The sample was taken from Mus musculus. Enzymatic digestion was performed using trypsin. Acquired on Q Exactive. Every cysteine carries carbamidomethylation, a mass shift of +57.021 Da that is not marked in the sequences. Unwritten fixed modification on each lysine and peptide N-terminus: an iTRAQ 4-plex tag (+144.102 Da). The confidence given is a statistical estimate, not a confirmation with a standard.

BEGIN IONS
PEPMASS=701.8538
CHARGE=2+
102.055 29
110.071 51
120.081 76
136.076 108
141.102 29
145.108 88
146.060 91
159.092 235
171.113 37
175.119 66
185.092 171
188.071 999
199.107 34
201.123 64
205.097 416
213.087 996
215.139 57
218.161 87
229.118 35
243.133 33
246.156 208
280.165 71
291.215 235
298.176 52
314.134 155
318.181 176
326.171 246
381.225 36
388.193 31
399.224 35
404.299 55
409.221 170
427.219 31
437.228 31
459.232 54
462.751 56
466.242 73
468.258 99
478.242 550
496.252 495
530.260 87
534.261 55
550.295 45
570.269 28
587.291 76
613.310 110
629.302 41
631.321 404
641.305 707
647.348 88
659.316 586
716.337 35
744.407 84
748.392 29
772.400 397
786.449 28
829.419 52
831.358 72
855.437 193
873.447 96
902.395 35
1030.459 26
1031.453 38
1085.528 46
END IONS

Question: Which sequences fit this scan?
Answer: {"TYSYLTPDLW": "near certain, 99%"}

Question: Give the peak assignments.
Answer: {"Imm-Y": 136.076, "cleaved tag": 145.108, "Imm-W": 159.092, "internal-TP-CO": 171.113, "internal-PD-CO": 185.092, "internal-TP": 199.107, "internal-DL-CO": 201.123, "y1+": 205.097, "internal-PD": 213.087, "internal-LT": 215.139, "a1+": 218.161, "internal-DL": 229.118, "b1+": 246.156, "internal-TPD": 314.134, "y2+": 318.181, "internal-PDL": 326.171, "a2+": 381.225, "b2+": 409.221, "internal-LTPD": 427.219, "a3+": 468.258, "b3-H2O+": 478.242, "b3+": 496.252, "y4+": 530.260, "a4+": 631.321, "b4-H2O+": 641.305, "b4+": 659.316, "a5+": 744.407, "b5+": 772.400, "b6-H2O+": 855.437, "b6+": 873.447, "b8+": 1085.528}